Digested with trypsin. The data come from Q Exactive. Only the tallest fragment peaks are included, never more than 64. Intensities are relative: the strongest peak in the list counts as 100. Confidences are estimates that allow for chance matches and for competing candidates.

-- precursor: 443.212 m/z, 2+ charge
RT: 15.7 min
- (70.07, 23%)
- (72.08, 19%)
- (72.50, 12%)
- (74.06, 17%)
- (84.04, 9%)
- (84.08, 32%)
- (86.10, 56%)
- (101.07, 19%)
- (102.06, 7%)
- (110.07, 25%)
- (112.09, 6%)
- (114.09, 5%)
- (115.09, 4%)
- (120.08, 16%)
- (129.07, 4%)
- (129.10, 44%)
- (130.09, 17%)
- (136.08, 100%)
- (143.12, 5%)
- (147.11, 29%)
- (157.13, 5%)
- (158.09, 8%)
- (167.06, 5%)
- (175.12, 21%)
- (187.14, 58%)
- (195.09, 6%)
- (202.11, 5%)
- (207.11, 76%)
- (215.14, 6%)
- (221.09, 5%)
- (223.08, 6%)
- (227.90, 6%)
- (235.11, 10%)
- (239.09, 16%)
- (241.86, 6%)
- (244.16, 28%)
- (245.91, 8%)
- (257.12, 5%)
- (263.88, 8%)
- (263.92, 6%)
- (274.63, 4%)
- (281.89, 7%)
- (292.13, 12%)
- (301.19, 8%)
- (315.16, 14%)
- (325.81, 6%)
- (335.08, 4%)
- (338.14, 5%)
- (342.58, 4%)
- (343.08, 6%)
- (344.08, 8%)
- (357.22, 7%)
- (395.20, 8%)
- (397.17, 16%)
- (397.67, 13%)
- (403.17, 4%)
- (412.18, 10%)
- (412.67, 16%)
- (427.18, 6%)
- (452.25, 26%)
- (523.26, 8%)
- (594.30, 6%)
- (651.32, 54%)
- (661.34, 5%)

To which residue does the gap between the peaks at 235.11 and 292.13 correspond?
Here the gap is 57.02, a match for glycine (G) with its residue mass of 57.02.

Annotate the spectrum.
imm Y	136.08
a2	207.11
y6	651.32
y1	175.12
imm Q	101.07
b3	292.13
b2	235.11
imm Q-NH3	84.04
y1-NH3	158.09
y4	523.26
y3	395.20
imm R-NH3	112.09
y5	594.30
int(GAQ)	257.12

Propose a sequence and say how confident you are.
AYGAQGYR (very high)